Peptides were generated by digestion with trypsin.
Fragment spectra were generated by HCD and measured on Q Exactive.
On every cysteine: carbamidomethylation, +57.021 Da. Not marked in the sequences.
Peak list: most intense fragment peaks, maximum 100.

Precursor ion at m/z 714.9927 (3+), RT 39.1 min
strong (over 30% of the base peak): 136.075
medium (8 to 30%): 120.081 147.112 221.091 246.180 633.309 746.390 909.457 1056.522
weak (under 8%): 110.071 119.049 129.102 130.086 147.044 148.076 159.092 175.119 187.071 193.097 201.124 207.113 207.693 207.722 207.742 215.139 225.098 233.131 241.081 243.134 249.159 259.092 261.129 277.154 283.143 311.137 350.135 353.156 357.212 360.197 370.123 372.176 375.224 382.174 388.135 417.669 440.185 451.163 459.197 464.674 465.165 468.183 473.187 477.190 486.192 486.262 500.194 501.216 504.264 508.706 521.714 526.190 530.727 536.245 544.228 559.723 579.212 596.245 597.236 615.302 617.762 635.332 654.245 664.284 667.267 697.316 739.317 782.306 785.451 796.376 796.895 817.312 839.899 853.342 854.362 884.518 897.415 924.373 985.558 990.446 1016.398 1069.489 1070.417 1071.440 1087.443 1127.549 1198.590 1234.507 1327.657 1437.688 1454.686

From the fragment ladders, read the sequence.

A neutral mass of 2141.956 Da follows from the precursor at m/z 714.9927 with charge 3+.

Take water plus a proton (19.018) as the start and read the y series from the C-terminus:
y1 147.112: +128.094 = K
y2 246.180: +99.068 = V
y3 375.224: +129.044 = E
y4 504.264: +129.040 = E
y5 633.309: +129.045 = E
y6 746.390: +113.081 = L/I
y7 909.457: +163.067 = Y
y8 1056.522: +147.065 = F
y9 1127.549: +71.027 = A
y10 1198.590: +71.041 = A
MH+ exceeds the last y ion by 944.37, corresponding to a gap that this step does not resolve

Here is the b series, read from the N-terminus and starting from a proton (1.007):
b2 221.091: +220.084 = a gap, perhaps G + Y
b3 350.135: +129.044 = E
b4 465.165: +115.030 = a gap consistent with D
b? 817.312: +352.147 = a gap that this step does not resolve
b? 1016.398: +199.086 = a gap, perhaps A + Q
b? 1087.443: +71.045 = A
b? 1234.507: +147.064 = F

b 817.312 plus y 1198.590 differs from the neutral mass plus two protons by 128.07 = Q

Result: [220.084]E[115.030][352.147]QAAFYLEEEVK, incomplete where a mass is shown. L stands for leucine or isoleucine, which have the same mass.

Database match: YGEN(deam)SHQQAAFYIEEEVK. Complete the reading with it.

YG accounts for the 220.084 gap (calc. 220.085).
N(deam) accounts for the 115.030 gap (calc. 115.027).
SHQ accounts for the 352.147 gap (calc. 352.150).
Calculated mass 2141.954 Da; observed 2141.956 Da.

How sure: very high, 98%
Peak labels: 110.071 is immonium H, 120.081 is immonium F, 129.102 is y(1)-H2O, 130.086 is y(1)-NH3, 136.075 is immonium Y, 147.112 is y(1), 187.071 is internal GE, 193.097 is a(2), 215.139 is internal IE-CO, 221.091 is b(2), 225.098 is internal SH, 241.081 is internal EE-H2O, 243.134 is internal IE, 246.180 is y(2), 249.159 is internal YI-CO, 259.092 is internal EE, 277.154 is internal YI, 283.143 is internal FY-CO, 311.137 is internal FY, 350.135 is b(3), 353.156 is internal SHQ, 357.212 is y(3)-H2O, 370.123 is internal EEE-H2O, 372.176 is internal IEE, 375.224 is y(3), 382.174 is internal AFY, 388.135 is internal EEE, 464.674 is b(8)-NH3++, 465.165 is b(4), 468.183 is internal N(deam)SHQ, 473.187 is b(8)++, 486.262 is y(4)-H2O, 500.194 is b(9)-NH3++, 501.216 is internal IEEE, 504.264 is y(4), 508.706 is b(9)++, 544.228 is b(10)++, 615.302 is y(5)-H2O, 617.762 is b(11)++, 633.309 is y(5), 746.390 is y(6), 796.376 is y(13)++, 817.312 is b(7), 839.899 is y(14)++, 897.415 is y(15)++, 909.457 is y(7), 990.446 is y(17)++, 1016.398 is b(9), 1056.522 is y(8), 1070.417 is b(10)-NH3, 1087.443 is b(10), 1127.549 is y(9), 1198.590 is y(10), 1234.507 is b(11), 1437.688 is y(12)-NH3